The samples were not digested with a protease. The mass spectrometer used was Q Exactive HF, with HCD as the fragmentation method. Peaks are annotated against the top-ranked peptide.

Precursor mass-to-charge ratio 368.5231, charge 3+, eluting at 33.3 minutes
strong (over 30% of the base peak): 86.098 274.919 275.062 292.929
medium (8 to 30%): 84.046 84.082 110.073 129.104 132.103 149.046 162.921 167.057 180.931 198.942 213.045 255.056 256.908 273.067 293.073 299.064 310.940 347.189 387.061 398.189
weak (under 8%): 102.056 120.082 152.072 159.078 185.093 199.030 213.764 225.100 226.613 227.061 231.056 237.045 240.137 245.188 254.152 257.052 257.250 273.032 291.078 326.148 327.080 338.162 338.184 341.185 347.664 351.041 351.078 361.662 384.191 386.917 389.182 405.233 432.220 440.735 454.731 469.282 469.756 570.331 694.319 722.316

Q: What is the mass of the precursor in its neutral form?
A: That works out to 1102.547 Da: (m/z − 1.00728) × 3.

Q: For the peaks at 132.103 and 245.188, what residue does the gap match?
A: For a gap of 113.085, the match is leucine or isoleucine (L/I), with residue mass 113.084.

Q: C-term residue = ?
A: L/I (leucine or isoleucine).

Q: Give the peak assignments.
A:
m/z 132.103: y1 +L
m/z 245.188: y2 +I
m/z 469.282: y4 +SH
m/z 570.331: y5 +T
m/z 722.316: b6
m/z 361.662: b6^2
m/z 405.233: y7-H2O^2
m/z 469.756: y8-H2O^2
m/z 694.319: a6
m/z 347.189: parent-CH4SO^3
m/z 326.148: int. TSH
m/z 338.184: int. SHI
m/z 84.046: imm(E-H2O)
m/z 84.082: imm(K-NH3)
m/z 86.098: imm(L/I)
m/z 102.056: imm(E)
m/z 110.073: imm(H)

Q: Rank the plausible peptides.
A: M[Oxidation]EEKTSHIL
Estimated probability: 99%
Could also be: none close

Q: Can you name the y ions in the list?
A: y1, y2, y4 and y5.

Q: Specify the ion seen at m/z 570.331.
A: The ion at m/z 570.331 is y5, corresponding to the last 5 residues (TSHIL), charge 1+.

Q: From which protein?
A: Golgin subfamily B member 1 (GOLGB1, Q14789), residues 374 to 382.